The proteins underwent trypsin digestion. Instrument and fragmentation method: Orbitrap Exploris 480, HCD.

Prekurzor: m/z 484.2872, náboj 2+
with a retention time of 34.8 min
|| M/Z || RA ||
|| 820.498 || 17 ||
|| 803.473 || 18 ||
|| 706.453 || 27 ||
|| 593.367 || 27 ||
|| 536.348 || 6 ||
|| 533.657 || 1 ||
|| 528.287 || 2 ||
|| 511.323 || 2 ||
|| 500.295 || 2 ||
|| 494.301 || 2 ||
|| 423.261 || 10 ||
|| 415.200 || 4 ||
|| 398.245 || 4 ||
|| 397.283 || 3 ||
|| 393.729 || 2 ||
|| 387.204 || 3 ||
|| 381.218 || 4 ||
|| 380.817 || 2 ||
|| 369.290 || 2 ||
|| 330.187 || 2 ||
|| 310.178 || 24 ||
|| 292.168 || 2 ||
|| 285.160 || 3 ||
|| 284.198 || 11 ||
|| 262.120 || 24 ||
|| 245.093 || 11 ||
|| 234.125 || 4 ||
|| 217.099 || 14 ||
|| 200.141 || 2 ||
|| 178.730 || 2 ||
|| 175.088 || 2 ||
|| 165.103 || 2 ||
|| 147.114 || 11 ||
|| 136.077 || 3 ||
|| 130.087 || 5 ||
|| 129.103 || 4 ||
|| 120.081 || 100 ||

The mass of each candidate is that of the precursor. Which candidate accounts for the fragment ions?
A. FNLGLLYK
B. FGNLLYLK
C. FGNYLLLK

The answer is A. Matches (b and y ions) = 8 for A, 4 for B and 2 for C.

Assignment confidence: 99%
Explained peaks: imm(F) at 120.081; y1-H2O at 129.103; y1-NH3 at 130.087; imm(Y) at 136.077; y1 at 147.114; a2 at 234.125; b2-NH3 at 245.093; b2 at 262.120; LGL internal at 284.198; y2-H2O at 292.168; y2 at 310.178; LGLL internal at 397.283; NLGL internal at 398.245; b4-NH3 at 415.200; y3 at 423.261; b5-NH3 at 528.287; y4 at 536.348; y5 at 593.367; y6 at 706.453; y7-NH3 at 803.473; y7 at 820.498